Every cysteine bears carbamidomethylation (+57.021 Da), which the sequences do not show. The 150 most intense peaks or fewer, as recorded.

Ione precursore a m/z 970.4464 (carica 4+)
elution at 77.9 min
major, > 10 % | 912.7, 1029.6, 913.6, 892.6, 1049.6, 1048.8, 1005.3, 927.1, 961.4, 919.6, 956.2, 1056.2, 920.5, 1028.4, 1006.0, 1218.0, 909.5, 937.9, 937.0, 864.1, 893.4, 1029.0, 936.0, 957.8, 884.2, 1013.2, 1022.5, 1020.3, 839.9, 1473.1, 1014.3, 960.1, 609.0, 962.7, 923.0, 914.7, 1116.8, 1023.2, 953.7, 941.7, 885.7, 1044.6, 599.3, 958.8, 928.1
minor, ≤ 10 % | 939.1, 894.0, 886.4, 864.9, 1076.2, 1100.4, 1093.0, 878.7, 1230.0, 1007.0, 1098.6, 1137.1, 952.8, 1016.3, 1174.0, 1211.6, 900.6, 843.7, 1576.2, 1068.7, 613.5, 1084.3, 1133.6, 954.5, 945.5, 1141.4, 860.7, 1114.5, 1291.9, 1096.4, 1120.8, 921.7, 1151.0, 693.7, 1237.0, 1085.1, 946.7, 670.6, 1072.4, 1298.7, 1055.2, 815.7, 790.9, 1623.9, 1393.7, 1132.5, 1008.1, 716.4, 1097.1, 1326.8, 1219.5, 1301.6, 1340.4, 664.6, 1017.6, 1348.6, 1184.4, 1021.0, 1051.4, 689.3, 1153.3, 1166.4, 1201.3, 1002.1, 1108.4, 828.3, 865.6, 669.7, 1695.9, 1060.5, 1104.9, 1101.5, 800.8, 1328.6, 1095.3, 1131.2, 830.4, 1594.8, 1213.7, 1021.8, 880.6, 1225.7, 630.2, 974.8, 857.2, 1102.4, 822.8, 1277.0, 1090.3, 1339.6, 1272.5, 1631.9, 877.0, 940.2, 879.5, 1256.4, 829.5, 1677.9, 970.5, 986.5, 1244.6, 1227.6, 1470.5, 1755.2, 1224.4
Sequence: not identified

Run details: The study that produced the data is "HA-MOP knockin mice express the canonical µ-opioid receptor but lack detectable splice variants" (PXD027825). Sample species: Mus musculus. Sample details: material: brain HA immunoprecipitate, HA-MOP gel band; genotype: HA-MOP knock-in (HA-tagged Oprm1); treatment: etonitazene; dose: 30 µg/kg i.p; time: 30 min; extract: anti-HA immunoprecipitation, in-gel tryptic digest. Peptides were generated by digestion with trypsin. Data were collected with CID fragmentation on LTQ Orbitrap Velos. Low-resolution MS/MS; allow 0.5 m/z on fragment masses.